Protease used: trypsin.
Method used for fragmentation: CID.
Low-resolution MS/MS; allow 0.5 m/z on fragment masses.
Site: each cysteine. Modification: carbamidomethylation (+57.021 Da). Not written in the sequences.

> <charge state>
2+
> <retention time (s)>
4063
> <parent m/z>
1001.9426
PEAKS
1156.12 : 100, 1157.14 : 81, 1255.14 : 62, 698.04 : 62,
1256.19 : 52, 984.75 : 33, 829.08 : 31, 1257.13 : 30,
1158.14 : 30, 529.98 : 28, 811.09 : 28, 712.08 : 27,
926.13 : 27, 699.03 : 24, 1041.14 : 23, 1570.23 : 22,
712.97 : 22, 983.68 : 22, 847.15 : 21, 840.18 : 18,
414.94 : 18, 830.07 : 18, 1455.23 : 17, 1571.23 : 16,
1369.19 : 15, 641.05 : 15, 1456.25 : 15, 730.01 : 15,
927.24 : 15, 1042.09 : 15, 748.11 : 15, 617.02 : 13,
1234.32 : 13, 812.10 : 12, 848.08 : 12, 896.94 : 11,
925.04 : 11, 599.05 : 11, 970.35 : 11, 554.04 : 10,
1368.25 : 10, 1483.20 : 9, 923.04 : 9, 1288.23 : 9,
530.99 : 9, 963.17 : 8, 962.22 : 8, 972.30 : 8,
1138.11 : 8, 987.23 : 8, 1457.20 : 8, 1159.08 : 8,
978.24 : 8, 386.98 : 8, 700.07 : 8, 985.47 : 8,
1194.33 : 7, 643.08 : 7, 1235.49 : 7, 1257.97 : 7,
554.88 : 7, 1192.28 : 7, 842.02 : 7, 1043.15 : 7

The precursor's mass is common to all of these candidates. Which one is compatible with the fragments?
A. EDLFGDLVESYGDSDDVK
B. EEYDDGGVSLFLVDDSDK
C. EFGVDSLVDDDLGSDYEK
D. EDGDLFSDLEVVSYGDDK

Option C: EFGVDSLVDDDLGSDYEK.

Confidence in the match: almost certain
Fragment assignments: {"y10": 1156.12, "y10 isotope": 1157.14, "y11": 1255.14, "y6": 698.04, "y11 isotope": 1256.19, "b8-18": 829.08, "b5-18": 529.98, "y7": 811.09, "y8": 926.13, "y6 isotope": 699.03, "y9": 1041.14, "b8": 847.15, "b4-18": 414.94, "b8-18 isotope": 830.07, "y5": 641.05, "b7-18": 730.01, "y8 isotope": 927.24, "y9 isotope": 1042.09, "b7": 748.11, "b6-18": 617.02, "y7 isotope": 812.10, "b8 isotope": 848.08, "y4": 554.04, "y12": 1368.25, "b5-18 isotope": 530.99, "b9": 962.22, "b11": 1192.28}